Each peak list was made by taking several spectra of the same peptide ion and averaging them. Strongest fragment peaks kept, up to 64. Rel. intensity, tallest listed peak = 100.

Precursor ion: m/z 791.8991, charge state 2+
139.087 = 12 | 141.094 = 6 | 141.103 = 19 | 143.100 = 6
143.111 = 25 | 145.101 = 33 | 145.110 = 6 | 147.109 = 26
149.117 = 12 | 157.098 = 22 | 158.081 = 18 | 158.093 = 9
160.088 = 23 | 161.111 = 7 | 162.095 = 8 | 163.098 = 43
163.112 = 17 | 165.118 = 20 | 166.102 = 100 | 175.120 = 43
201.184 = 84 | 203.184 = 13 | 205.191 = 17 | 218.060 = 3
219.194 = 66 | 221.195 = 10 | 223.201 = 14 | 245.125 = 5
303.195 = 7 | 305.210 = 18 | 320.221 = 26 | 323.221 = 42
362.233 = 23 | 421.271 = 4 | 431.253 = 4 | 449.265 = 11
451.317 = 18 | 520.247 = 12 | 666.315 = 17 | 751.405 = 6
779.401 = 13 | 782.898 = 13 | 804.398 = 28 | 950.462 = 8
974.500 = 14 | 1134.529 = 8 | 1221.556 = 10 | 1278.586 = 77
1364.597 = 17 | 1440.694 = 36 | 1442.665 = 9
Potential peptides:
#1 [iTRAQ8plex]-GSC[Carbamidomethyl]GIGGGIGGGSSR	0.99
PTMs: an iTRAQ 8-plex tag on the N-terminus and carbamidomethylation on C3
Chemical formula: C55[13C]7H107N22[15N]O23S
Calculated mass: 1581.7836 Da
Backbone bonds with an ion: 8 of 14
Order not shown by the fragments: G10-S14
Fragment annotation:
y1-NH3 158.093
y1 175.120
y2-NH3 245.125
tag ion 305.210
b1 362.233
a2 421.271
b2-H2O 431.253
b2 449.265
y6 520.247
b4 666.315
a5 751.405
b5 779.401
prec-H2O^2 782.898
y10 804.398
b8 950.462
y12 974.500
y13 1134.529
y14 1221.556

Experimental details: Species of origin: Escherichia coli. Fragmentation: HCD.